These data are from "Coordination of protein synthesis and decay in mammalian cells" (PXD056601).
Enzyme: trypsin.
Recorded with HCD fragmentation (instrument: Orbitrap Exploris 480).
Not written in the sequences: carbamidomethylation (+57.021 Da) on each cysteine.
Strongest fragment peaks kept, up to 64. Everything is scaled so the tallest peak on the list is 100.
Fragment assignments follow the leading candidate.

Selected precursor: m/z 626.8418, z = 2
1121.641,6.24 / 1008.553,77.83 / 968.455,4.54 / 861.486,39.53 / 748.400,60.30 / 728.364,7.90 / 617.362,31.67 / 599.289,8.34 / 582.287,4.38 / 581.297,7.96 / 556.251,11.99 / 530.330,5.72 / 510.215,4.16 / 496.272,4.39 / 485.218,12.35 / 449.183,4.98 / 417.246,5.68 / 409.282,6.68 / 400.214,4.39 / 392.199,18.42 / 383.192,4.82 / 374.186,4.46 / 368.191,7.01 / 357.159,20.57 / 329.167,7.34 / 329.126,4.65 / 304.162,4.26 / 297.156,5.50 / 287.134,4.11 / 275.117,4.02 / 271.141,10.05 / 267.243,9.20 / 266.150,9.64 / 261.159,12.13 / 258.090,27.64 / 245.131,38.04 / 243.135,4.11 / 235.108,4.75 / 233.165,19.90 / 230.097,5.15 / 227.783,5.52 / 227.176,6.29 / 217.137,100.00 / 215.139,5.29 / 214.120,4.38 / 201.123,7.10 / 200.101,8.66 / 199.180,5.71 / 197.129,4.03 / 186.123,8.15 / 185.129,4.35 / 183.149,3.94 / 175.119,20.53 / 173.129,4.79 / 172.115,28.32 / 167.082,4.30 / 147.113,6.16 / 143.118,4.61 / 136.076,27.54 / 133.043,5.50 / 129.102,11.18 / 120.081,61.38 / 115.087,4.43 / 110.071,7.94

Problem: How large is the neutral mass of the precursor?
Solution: Neutral mass = 2 × (m/z − 1.00728) = 1251.669 Da.

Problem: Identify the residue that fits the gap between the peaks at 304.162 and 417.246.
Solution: A residue mass of 113.084, that of leucine or isoleucine (L/I), matches the observed gap of 113.084.

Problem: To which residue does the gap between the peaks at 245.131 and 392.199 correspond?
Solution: Gap: 147.068 | Match: phenylalanine (F) | Residue mass: 147.068

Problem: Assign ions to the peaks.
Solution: y_1 175.12, y_2 304.16, y_3 417.25, y_4 530.33, y_5 617.36, y_6 748.40, y_7 861.49, y_8 1008.55, y_9 1121.64, b_2 245.13, b_3 392.20, y_2-NH3 287.13, y_8-NH3^2+ 496.27, b_3-H2O 374.19, a_2 217.14, int SL-CO 173.13, int LL-CO 199.18, int SL 201.12, int LE-CO 215.14, int LL 227.18, int IF-CO 233.17, int LE 243.14, int IF 261.16, imm(F) 120.08

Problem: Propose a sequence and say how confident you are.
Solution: MIFLMSLLER (secure, 99%)

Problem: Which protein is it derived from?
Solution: DNA excision repair protein ERCC-6-like (Ercc6l, Q8BHK9), residues 465 to 474.

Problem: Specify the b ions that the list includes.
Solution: b2 and b3.